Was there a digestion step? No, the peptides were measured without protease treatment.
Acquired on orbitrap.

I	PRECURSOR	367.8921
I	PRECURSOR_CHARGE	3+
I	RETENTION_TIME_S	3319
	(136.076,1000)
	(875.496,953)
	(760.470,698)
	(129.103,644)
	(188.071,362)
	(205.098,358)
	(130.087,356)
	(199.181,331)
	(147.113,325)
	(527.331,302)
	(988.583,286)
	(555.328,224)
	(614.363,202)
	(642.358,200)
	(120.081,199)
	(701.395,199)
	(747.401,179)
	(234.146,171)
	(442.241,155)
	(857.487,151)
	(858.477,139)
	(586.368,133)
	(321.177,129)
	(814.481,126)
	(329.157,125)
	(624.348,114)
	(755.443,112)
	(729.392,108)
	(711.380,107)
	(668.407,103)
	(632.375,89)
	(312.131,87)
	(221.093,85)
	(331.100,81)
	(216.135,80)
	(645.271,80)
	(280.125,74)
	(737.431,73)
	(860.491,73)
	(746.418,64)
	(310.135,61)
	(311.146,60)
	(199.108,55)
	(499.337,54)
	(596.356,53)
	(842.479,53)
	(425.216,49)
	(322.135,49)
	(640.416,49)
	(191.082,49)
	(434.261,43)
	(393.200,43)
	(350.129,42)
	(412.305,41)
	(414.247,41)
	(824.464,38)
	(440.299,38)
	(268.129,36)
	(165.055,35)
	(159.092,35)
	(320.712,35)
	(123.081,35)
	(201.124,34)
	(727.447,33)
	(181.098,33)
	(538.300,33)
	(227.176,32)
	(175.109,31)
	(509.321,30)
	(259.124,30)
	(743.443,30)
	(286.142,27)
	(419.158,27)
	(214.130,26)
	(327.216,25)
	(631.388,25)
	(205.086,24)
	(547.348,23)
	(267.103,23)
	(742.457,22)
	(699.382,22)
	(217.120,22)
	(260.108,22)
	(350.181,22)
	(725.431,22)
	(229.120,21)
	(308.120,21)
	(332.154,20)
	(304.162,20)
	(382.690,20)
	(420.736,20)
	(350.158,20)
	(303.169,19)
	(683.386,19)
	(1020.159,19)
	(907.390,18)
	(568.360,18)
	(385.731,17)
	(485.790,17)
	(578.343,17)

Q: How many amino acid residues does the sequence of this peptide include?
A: 10 residues in total.

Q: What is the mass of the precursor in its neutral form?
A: M = (m/z − 1.00728) × 3 = 1100.654 Da.

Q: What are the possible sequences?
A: IIDGRILSSK
P(correct): 0.99

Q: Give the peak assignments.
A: y1 at 147.113, y2 at 234.146, y3 at 321.177, y4 at 434.261, y5 at 547.348, y7 at 760.470, y8 at 875.496, y9 at 988.583, b2 at 227.176, b5 at 555.328, b6 at 668.407, y1-H2O at 129.103, y1-NH3 at 130.087, y2-H2O at 216.135, y2-NH3 at 217.120, y3-H2O at 303.169, y7-H2O at 742.457, y7-NH3 at 743.443, y8-H2O at 857.487, y8-NH3 at 858.477, y9-H2O++ at 485.790, b5-NH3 at 538.300, a2 at 199.181, a5 at 527.331, a6 at 640.416, int(IDG) at 286.142, int(GRI) at 327.216, int(DGR) at 329.157, int(GRIL) at 440.299, int(IDGR) at 442.241